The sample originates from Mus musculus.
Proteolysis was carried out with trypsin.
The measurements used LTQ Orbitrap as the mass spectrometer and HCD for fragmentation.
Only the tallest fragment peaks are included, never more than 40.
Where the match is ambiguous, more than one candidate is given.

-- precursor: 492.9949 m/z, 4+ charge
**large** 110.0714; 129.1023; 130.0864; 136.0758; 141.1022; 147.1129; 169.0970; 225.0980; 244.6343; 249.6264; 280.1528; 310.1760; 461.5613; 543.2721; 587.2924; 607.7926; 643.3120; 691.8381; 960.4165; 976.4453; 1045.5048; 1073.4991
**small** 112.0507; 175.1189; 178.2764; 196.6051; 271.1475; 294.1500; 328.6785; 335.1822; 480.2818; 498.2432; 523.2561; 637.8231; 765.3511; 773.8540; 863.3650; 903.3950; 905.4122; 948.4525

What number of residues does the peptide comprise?
Number of residues: 17.

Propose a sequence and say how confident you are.
HSKYAPAEGNRYDGIYK
Estimated probability: 99%
Close rivals: none found

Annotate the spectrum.
147.1129 y1, 310.1760 y2, 480.2818 y4, 543.2721 y9(2+), 607.7926 y10(2+), 643.3120 y11(2+), 691.8381 y12(2+), 461.5613 y12(3+), 225.0980 b2, 587.2924 b5, 294.1500 b5(2+), 773.8540 b14(2+), 129.1023 y1-18, 130.0864 y1-17, 335.1822 b3-18, 498.2432 b4-18, 249.6264 b4-18(2+), 141.1022 AP-28 internal, 169.0970 AP internal, 110.0714 H immonium, 136.0758 Y immonium

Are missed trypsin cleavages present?
The number of missed sites is 2: after K3 and R11.

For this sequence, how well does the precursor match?
The deviation from the calculated m/z of 492.9945 is +0.8 ppm.

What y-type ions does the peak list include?
y1, y2, y4, y9, y10, y11 and y12.